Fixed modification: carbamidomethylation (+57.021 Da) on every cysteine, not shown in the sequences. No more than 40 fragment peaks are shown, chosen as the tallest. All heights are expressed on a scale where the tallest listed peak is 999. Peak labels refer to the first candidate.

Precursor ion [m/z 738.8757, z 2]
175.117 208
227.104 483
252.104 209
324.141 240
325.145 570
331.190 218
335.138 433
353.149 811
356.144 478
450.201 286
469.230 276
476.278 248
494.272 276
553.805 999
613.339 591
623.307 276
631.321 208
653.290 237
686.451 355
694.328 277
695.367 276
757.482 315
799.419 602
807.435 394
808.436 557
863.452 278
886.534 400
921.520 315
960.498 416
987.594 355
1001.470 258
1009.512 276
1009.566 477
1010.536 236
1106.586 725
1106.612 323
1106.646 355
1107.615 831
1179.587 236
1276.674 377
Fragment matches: 553.805 -> y9++, 353.149 -> b4-H2O, 799.419 -> y6, 613.339 -> y5, 1009.566 -> y8, 1106.612 -> y9, 450.201 -> b5-H2O, 476.278 -> y4, 252.104 -> b3-H2O
Peptide call: [-17.0265]-QGTTPPIWHLTDK 0.90
Mods: cyclisation to pyroglutamate on the N-terminus
Precursor error: -2.7 ppm
Matched intensity: 29%
Bond coverage: 5 of 12
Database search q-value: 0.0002
From protein: Double-stranded RNA-specific adenosine deaminase (ADAR, P55265)
Location: 346-358
Taxon: Homo sapiens
Observed mass: 1475.737 Da
Residues the ladder does not order: Q1-T4, P6-I7, L10-K13

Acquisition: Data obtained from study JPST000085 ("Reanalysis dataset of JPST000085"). Species of origin: Homo sapiens. Proteins were digested with trypsin. Data acquired on TripleTOF 5600.